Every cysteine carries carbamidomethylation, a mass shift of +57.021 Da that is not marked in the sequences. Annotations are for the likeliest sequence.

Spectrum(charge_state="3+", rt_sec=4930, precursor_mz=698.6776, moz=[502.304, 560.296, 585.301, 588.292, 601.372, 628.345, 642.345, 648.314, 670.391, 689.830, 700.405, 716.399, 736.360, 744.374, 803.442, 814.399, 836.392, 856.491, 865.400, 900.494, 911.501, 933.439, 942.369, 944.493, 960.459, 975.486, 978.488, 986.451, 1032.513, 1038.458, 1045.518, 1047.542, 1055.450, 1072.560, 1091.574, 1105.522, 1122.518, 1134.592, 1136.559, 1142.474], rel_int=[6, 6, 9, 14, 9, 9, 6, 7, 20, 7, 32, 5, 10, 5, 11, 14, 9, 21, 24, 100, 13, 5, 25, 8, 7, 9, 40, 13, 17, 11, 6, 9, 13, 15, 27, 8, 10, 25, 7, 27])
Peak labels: y4+ (502.30); b5+ (588.29); y5+ (601.37); b7+ (814.40); y17-H2O++ (960.46); b9+ (986.45); y9-NH3+ (1091.57)
Proposed peptide: RAVCTPEN[Deamidated]GCTFVVLNQK
Estimated probability: 0.85
Modified residues: deamidation on N8
Theoretical neutral mass: 2093.0034 Da
Cleavages seen: 5 of 17
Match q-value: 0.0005
Protein match: Putative TCP-1 chaperonin (BN1205_009820, B9PVE9)
Protein positions: 282-299
Protein's organism: Toxoplasma gondii
Order taken from the database: R1-T5, P6-E7, N8-G9, C10-V13, L15-K18

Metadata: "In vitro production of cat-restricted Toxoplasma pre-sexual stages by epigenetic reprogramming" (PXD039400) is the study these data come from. The study's record names Homo sapiens and Toxoplasma gondii RH. Recorded for this sample: strain: RH AP2XII-1 mAID / AP2XI-2 mAID; material: infected human foreskin fibroblast cells; genotype: AP2XII-1 and AP2XI-2 conditional double knockdown (auxin-inducible degron); treatment: indole-3-acetic acid (AP2 depletion); time: 48 h; medium: DMEM with 10% fetal bovine serum. The protein sample was treated with trypsin for digestion. Recorded on Q Exactive HF.